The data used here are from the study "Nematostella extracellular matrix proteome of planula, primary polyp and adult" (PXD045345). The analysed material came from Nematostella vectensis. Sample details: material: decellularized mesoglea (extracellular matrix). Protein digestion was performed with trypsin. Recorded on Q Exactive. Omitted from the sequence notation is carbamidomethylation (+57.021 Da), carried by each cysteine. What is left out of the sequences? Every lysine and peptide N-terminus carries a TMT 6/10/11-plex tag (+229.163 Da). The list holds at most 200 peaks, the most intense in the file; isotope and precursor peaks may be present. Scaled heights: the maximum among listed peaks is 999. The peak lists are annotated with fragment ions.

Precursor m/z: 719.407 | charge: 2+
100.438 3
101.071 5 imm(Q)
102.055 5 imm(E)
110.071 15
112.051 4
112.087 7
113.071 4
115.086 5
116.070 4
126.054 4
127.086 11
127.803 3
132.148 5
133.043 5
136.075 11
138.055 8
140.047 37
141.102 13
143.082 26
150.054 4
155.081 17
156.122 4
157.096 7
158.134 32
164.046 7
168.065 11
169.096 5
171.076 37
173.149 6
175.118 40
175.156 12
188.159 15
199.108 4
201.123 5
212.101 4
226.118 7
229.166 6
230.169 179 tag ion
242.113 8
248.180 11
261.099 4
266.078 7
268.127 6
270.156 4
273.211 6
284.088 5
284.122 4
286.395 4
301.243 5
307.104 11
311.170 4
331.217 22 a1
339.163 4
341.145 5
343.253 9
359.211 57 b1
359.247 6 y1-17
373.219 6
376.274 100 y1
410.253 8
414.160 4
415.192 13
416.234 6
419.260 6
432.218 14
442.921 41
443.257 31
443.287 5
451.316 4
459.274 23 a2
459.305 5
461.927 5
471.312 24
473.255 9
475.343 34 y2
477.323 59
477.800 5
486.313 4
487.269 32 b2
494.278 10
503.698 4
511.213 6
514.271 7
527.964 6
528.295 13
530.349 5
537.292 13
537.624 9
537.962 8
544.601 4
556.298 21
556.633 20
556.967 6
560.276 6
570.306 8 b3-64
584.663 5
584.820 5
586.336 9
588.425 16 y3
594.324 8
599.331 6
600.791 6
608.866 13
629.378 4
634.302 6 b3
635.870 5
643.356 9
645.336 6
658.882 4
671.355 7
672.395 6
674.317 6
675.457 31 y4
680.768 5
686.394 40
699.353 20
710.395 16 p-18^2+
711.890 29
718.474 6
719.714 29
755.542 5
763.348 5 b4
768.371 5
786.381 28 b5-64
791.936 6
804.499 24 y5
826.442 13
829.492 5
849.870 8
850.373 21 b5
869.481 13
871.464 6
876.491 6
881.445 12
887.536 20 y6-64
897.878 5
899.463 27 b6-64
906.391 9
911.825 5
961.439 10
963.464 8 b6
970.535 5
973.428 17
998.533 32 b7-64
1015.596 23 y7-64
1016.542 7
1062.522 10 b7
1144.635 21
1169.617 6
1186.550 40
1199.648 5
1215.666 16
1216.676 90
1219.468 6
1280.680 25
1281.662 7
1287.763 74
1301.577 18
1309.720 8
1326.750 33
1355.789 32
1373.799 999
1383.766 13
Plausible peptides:
1. EQM[Oxidation]ESLVK: 90%
Mods: oxidation on M3
Elemental formula: C56[13C]8H110N12[15N]2O20S
Intensity explained: 22%
Backbone bonds with an ion: 7 of 7
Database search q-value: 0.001
Taxon: Nematostella vectensis